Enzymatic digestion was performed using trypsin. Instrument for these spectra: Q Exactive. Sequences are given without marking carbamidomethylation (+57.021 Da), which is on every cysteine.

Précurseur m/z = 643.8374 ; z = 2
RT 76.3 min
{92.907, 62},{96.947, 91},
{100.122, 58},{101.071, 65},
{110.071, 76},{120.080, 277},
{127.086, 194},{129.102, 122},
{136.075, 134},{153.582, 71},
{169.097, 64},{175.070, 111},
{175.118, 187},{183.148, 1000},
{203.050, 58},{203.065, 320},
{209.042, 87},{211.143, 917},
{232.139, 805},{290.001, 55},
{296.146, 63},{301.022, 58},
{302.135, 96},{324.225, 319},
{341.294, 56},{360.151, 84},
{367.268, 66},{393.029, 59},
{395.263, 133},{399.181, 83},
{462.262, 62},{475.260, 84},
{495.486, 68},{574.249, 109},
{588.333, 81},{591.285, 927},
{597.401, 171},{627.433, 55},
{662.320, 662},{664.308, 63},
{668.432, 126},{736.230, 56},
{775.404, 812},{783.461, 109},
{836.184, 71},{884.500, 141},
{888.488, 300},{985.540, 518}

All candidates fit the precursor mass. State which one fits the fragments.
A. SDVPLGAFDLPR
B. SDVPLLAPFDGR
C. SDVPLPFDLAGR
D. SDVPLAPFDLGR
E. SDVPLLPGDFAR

(B)
Number of matched b and y ions: 7 for A, 10 for B, 8 for C, 8 for D and 8 for E.

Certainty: near certain
Peak assignments: y1 +R = 175.118, y2 +G = 232.139, y5 +PFD = 591.285, y6 +A = 662.320, y7 +L = 775.404, y8 +L = 888.488, y9 +P = 985.540, b2 +SD = 203.065, b3 +V = 302.135, b4 +P = 399.181, a2 = 175.070, int AP = 169.097, int PL-CO = 183.148, int PL = 211.143, int PLL = 324.225, int PFD = 360.151, int PLLA = 395.263, immonium F = 120.080